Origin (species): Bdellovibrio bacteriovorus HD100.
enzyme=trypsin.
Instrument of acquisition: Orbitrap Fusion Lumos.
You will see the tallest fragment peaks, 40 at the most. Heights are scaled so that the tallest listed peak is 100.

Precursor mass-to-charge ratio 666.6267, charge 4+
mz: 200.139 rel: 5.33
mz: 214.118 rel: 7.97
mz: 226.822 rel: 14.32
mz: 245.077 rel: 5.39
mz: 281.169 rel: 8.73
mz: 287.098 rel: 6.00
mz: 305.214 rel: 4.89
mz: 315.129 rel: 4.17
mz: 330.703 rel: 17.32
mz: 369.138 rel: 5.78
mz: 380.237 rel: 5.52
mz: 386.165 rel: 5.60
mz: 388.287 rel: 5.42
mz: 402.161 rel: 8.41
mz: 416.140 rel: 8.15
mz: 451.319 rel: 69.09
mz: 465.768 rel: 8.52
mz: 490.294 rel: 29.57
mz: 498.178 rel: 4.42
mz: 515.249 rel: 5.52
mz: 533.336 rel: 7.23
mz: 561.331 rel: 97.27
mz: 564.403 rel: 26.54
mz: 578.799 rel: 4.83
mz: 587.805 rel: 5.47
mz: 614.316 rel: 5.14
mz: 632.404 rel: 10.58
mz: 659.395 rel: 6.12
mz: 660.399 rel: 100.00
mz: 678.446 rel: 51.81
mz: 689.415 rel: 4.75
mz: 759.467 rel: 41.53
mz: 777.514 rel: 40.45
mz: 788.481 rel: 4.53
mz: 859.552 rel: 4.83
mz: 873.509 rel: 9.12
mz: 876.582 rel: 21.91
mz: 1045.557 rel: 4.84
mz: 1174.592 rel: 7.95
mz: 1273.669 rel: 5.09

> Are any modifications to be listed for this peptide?
Yes. To be listed: a TMTpro tag on the N-terminus and a TMTpro tag on K20.

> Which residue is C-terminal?
K = lysine.

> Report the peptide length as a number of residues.
Number of residues: 20.

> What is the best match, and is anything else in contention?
{"[+304.2071]-GQAVVNGDEVSAENIVVNLK[+304.2071]": 0.99}

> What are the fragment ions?
451.319: y1 +K[+304.2071]
564.403: y2 +L
678.446: y3 +N
777.514: y4 +V
876.582: y5 +V
490.294: b2 +[+304.2071]-GQ
561.331: b3 +A
660.399: b4 +V
759.467: b5 +V
873.509: b6 +N
1045.557: b8 +GD
1174.592: b9 +E
1273.669: b10 +V
859.552: y5-NH3
533.336: a3
632.404: a4
214.118: int. VN
245.077: int. DE
287.098: int. NGD
315.129: int. AEN
386.165: int. VNGD
402.161: int. SAEN
416.140: int. NGDE
305.214: intact tag

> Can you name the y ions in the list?
y1, y2, y3, y4 and y5.

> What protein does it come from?
Lipid/polyisoprenoid-binding YceI-like domain-containing protein (Bd2527, Q6MK83), residues 43 to 62.

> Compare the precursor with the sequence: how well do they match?
We calculate m/z 666.6269, so the error is -0.4 ppm.